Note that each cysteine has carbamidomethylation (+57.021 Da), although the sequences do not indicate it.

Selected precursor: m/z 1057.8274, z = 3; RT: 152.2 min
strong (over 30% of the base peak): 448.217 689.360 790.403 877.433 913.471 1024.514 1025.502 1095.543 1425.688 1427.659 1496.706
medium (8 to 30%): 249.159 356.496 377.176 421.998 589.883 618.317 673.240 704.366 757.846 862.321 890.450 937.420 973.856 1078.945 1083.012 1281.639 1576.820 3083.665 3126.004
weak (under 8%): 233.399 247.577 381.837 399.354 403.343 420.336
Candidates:
* WPNLIHEPLDQGNCAGSWAFSTAAVASDR as its M+1 isotope, probability 65%
* WPNLIHEPLDQ(deam)GNCAGSWAFSTAAVASDR, probability 15%
* WPNLIHEPLDQGN(deam)CAGSWAFSTAAVASDR, probability 10%
Observed mass: 3170.460 Da (M+1 peak)
Labelled peaks, taking the likeliest candidate: 377.176 y3; 448.217 y4; 618.317 y6; 689.360 y7; 790.403 y8; 877.433 y9; 1024.514 y10; 1095.543 y11; 1281.639 y12; 1425.688 y14; 1496.706 y15; 890.450 b7

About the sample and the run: Derived from Homo sapiens. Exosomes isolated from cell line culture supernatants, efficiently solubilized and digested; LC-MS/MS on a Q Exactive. The sample: strain: OVCAR433; material: exosomes from cell culture; health: epithelial ovarian cancer; method: Q Exactive LC-MS/MS. Proteins were digested with trypsin. The technique used to fragment the peptides was HCD.